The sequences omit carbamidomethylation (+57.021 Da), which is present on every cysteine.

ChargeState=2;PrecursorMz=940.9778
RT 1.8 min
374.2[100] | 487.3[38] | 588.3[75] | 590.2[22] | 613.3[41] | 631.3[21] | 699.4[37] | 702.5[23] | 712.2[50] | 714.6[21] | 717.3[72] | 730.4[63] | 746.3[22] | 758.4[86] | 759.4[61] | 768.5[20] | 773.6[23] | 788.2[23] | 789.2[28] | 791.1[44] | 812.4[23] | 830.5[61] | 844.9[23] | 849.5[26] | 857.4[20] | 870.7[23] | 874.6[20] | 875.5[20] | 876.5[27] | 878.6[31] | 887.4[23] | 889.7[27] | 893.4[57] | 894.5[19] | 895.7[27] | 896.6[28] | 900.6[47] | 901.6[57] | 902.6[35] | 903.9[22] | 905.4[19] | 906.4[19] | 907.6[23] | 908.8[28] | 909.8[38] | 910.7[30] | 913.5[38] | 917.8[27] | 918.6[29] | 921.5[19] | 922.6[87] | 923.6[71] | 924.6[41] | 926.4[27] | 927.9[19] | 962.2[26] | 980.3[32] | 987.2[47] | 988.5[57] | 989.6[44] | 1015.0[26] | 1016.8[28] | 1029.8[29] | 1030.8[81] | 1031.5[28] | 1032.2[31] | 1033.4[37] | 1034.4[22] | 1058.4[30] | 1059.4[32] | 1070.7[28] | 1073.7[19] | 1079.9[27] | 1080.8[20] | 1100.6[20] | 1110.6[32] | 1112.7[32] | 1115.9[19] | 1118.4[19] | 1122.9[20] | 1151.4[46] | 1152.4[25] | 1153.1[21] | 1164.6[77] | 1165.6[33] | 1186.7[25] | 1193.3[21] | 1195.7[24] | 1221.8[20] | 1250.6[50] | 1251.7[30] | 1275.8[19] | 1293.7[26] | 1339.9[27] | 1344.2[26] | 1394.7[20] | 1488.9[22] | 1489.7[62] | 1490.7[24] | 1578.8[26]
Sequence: [Acetyl]-STAESIVYSALETLAQR
Certainty: fair
Observed mass: 1879.941 Da
Marked peaks: y3 +AQR (374.2), y4 +L (487.3), y5 +T (588.3), y6 +E (717.3), y7 +L (830.5), y8 +A (901.6), y9 +S (988.5), y10 +Y (1151.4), y11 +V (1250.6), y16^2+ (876.5), b6 (631.3), b7 +V (730.4), b8 +Y (893.4), b9 +S (980.3), b11 +AL (1164.6), b12 +E (1293.7), b13 +T (1394.7), b15 +LA (1578.8), y7-H2O (812.4), b6-H2O (613.3), b14-H2O (1489.7), b8 13C (894.5), y8 13C (902.6), y9 13C (989.6), y10 13C (1152.4), b11 13C (1165.6), y11 13C (1251.7), b14-H2O 13C (1490.7)

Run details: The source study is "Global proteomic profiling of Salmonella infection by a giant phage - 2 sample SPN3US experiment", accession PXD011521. The study profiles the proteome of Salmonella enterica serovar Typhimurium cells infected with the giant phage SPN3US. It compares them with an uninfected culture at 20 minutes post infection. Each sample's gel lane was cut into six slices that were analysed separately. Proteins were subjected to digestion with trypsin. Tandem mass spectra were obtained on LTQ Orbitrap Velos. Fragment masses are of low resolution, good to about 0.5 m/z.